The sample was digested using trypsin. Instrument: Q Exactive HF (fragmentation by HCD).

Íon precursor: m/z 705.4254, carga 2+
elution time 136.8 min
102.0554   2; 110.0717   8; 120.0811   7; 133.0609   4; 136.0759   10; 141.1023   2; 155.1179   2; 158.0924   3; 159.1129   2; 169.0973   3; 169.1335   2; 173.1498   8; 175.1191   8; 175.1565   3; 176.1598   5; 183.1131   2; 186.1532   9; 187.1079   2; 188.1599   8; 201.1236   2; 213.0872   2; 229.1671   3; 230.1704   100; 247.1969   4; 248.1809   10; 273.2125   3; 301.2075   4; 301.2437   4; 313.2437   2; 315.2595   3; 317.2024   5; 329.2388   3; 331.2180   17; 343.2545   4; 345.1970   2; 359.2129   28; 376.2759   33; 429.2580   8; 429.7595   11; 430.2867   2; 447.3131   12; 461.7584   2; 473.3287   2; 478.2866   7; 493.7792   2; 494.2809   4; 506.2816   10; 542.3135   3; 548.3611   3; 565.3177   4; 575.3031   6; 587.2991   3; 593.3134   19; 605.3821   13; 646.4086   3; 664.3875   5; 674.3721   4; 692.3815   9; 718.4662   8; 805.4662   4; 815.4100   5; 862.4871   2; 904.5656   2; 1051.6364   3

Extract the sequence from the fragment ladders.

Precursor at m/z 705.4254 and 2+, hence neutral mass 1408.836 Da.

y series, reading in from the C-terminus, initial value water plus a proton (19.018):
y1 376.2759: +357.2581 = K(+229.16)
y2 447.3131: +71.0372 = A
y3 548.3611: +101.0480 = T
y4 605.3821: +57.0210 = G
y5 718.4662: +113.0841 = L/I
y7 904.5656: +186.0994 = a gap, perhaps S + V
y8 1051.6364: +147.0708 = F
Intact peptide (MH+) less the final y ion: 358.21 = E with the terminal +229.16

b ladder, starting at 1.007 for a proton, read from the N-terminus:
b1 359.2129: +358.2056 = E with the terminal +229.16
b2 506.2816: +147.0687 = F
b3 593.3134: +87.0318 = S
b4 692.3815: +99.0681 = V
b5 805.4662: +113.0847 = L/I
b6 862.4871: +57.0209 = G
End of the b ladder to MH+ - H2O: 529.35 = an open gap

The matching sequence is [TMT6plex]-EFSVLGTAK[TMT6plex], which has a calculated mass of 1408.833 Da. Caveat: nothing in these steps tells L from I.

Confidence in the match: 99%
Ion assignments:
ion	m/z
Imm-E	102.0554
Imm-F	120.0811
int. SV-CO	159.1129
int. SV-H2O	169.0973
int. SV	187.1079
intact tag	230.1704
a1	331.2180
b1	359.2129
y1	376.2759
y2-NH3	430.2867
y2	447.3131
a2	478.2866
b2	506.2816
y3	548.3611
a3	565.3177
b3-H2O	575.3031
b3	593.3134
y4	605.3821
a4	664.3875
b4-H2O	674.3721
b4	692.3815
y5	718.4662
b5	805.4662
b6	862.4871
y7	904.5656
y8	1051.6364